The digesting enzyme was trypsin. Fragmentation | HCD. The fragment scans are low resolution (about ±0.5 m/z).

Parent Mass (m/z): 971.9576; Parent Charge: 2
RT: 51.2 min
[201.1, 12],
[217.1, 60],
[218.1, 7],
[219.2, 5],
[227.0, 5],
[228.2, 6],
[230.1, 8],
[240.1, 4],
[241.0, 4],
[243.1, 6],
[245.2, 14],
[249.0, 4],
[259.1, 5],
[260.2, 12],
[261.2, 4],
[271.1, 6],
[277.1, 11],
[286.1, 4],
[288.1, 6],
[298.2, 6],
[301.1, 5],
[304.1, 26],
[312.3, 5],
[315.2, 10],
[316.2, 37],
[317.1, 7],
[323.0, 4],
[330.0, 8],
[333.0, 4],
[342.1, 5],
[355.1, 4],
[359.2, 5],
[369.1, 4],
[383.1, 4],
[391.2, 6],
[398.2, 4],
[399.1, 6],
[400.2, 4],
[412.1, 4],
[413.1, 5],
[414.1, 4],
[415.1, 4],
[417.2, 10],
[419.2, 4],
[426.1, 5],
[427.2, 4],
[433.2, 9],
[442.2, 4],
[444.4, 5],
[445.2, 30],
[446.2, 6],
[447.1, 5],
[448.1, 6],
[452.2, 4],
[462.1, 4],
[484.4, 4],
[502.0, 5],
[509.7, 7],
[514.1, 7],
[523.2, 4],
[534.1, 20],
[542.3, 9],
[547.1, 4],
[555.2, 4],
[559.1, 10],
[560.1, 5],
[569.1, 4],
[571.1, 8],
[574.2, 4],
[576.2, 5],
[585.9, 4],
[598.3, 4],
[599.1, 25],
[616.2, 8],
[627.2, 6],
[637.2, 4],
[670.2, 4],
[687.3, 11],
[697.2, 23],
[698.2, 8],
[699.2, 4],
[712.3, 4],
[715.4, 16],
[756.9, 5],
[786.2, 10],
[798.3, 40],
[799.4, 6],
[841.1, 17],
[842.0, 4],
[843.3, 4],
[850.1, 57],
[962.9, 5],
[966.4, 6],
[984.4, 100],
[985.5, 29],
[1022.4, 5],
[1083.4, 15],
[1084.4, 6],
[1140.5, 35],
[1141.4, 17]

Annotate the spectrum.
m/z 217.1: a2
m/z 227.0: b2-H2O
m/z 245.2: b2
m/z 286.1: y2-H2O
m/z 304.1: y2
m/z 342.1: b3
m/z 413.1: b4
m/z 415.1: y3-H2O
m/z 433.2: y3
m/z 534.1: y4
m/z 542.3: b5-H2O or y8++
m/z 571.1: y9++
m/z 697.2: y5
m/z 698.2: y5 13C
m/z 786.2: b7-NH3
m/z 798.3: y6
m/z 799.4: y6 13C
m/z 843.3: b8-NH3
m/z 850.1: y14++
m/z 966.4: y7-H2O
m/z 984.4: y7
m/z 985.5: y7 13C
m/z 1083.4: y8
m/z 1084.4: y8 13C
m/z 1140.5: y9
m/z 1141.4: y9 13C

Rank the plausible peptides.
1. MIPAFENGVWTYTEER, high

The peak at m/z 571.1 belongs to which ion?
You are looking at y9++ at m/z 571.1, which corresponds to the last 9 residues (GVWTYTEER), charge 2+.

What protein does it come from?
Streptothricin acetyltransferase A (satA, P37506), residues 26 to 41.

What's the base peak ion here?
The peak at m/z 984.4 is the ion y7, which here means the last 7 residues (WTYTEER), charge 1+.